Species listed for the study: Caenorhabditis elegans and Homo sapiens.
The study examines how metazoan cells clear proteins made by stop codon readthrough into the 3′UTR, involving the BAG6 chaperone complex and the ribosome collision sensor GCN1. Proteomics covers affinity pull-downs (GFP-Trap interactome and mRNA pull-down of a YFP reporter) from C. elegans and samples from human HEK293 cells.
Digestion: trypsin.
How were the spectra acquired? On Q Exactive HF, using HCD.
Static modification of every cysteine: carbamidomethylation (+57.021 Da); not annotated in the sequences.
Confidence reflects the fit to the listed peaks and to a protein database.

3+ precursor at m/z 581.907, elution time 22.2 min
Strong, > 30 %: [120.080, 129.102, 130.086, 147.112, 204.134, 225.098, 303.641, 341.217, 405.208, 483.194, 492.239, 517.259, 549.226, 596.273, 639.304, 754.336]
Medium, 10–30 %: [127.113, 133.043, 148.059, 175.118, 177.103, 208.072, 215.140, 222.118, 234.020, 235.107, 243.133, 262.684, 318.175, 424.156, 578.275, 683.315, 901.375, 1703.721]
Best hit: SHSGNISCM(ox)DFSSNGK
Certainty: 99%
Not ruled out: nothing close
Molecular formula: C68H106N22O28S2
Matched intensity: 67%
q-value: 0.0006
From protein: Transducin beta-like protein 2 (TBL2, Q9Y4P3)
Protein positions: 88-103
Taxon: Homo sapiens
Order taken from the database: S1-H2, S3-N5
Peak identities:
120.080: F immonium
129.102: y_1-H2O
130.086: y_1-NH3
133.043: C(cam) immonium
147.112: y_1
204.134: y_2
225.098: b_2
235.107: internal FS
318.175: y_3
405.208: y_4
483.194: b_5
492.239: y_5
578.275: b_6-H2O
596.273: b_6
639.304: y_6
683.315: b_7
754.336: y_7
901.375: y_8